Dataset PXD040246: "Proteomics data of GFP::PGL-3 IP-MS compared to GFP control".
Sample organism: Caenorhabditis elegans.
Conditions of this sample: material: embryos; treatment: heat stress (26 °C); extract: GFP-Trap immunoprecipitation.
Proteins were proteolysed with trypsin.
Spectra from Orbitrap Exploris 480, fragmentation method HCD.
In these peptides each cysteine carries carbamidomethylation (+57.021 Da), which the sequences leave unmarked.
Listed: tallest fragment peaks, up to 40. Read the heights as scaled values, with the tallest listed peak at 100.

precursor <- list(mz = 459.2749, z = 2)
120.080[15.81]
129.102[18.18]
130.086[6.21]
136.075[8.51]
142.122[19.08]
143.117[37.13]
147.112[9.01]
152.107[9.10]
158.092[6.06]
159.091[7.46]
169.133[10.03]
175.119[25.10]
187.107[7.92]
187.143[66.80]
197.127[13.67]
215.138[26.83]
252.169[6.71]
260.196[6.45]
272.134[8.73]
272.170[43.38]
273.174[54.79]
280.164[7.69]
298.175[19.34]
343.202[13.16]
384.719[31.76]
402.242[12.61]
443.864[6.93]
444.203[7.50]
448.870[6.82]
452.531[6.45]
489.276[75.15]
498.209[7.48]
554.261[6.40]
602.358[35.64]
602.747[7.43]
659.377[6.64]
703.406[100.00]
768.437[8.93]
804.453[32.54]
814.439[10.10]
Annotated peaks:
y1: 175.119
y3: 402.242
y4: 489.276
y5: 602.358
y6: 703.406
y7: 804.453
b2: 215.138
y1-NH3: 158.092
y2-NH3: 272.134
y6-H2O²⁺: 343.202
b2-H2O: 197.127
b3-H2O: 298.175
a2: 187.143
Ranking:
- LTTISLNR [near certain, 99%]
Monoisotopic mass: 916.5342 Da; Intensity explained: 54%; Cleavages seen: 6 of 7; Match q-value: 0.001; Protein: F-box domain-containing protein (skpt-1, Q09397); Protein's organism: Caenorhabditis elegans; Measured neutral mass: 916.535 Da